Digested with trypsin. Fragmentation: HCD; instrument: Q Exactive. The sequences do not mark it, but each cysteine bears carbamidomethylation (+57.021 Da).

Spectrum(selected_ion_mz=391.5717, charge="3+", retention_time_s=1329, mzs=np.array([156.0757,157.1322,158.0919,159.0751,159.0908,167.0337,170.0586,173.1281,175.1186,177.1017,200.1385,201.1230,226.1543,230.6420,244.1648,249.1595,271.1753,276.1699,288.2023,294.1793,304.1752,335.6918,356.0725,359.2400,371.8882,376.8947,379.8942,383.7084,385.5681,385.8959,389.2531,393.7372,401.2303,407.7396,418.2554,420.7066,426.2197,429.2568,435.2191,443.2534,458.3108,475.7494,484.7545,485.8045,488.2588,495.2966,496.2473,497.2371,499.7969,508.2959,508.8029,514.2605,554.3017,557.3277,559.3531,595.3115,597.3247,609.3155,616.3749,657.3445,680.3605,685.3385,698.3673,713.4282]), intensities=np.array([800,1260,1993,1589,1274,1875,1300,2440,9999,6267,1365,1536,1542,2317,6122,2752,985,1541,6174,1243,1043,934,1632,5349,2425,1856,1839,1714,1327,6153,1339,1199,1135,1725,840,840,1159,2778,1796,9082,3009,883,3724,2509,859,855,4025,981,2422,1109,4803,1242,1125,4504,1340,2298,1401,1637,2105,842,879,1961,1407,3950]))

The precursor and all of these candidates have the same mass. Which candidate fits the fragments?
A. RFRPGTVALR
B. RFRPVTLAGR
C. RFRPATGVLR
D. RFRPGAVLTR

Option A: RFRPGTVALR. Ion types: b and y; matched: 14 for A, 8 for B, 10 for C and 11 for D.

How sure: 99%
Fragment ions:
158.0919: y1-NH3
159.0751: int. GT
173.1281: int. TV-CO
175.1186: y1
201.1230: int. TV
230.6420: b3^2
271.1753: y2-NH3
288.2023: y2
304.1752: b2
359.2400: y3
385.5681: parent-H2O^3
385.8959: parent-NH3^3
401.2303: int. FRP
407.7396: b7^2
443.2534: b8^2
458.3108: y4
499.7969: b9^2
508.8029: y9^2
557.3277: b4
559.3531: y5
597.3247: b5-NH3
616.3749: y6
698.3673: b6-NH3
713.4282: y7